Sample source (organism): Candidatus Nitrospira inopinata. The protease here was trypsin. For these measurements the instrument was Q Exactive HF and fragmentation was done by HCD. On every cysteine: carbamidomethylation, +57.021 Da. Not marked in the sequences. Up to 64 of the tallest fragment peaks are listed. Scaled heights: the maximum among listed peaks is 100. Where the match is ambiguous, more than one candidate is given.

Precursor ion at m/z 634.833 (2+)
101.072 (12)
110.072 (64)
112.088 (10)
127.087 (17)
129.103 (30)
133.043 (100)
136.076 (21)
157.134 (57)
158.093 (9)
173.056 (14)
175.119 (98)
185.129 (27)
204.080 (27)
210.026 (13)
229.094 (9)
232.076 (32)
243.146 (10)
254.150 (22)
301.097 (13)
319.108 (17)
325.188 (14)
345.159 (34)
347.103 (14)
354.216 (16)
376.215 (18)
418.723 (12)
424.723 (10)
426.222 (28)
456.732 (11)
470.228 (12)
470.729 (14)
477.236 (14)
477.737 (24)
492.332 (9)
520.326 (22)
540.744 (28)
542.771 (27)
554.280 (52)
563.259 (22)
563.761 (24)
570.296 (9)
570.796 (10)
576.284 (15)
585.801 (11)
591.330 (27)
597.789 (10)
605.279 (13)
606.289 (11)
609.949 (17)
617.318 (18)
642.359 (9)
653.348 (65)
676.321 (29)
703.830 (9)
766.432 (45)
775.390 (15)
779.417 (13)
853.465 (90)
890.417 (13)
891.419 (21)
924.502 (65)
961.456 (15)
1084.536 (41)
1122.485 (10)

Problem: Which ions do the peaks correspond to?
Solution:
  175.12 y1 +R
  426.22 y4 +GGH
  554.28 y5 +Q
  653.35 y6 +V
  766.43 y7 +L
  853.47 y8 +S
  924.50 y9 +A
  1084.54 y10 +C
  542.77 y10^2
  185.13 b2 +AL
  345.16 b3 +C
  158.09 y1-17
  418.72 y8-17^2
  157.13 a2
  204.08 int. CA-28
  232.08 int. CA
  301.10 int. CAS-18
  319.11 int. CAS
  101.07 Q immonium
  110.07 H immonium
  112.09 R-17 immonium
  133.04 C(cam) immonium

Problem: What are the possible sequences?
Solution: ALCASLVQGGHR
Posterior probability: 0.99
Probably co-isolated: GDLRVTHCADVACQAAR (3+, m/z 633.97): b2 173.06, b6 642.36, y6 676.32, y7 775.39, b7 779.42, y8 890.42, y9 961.46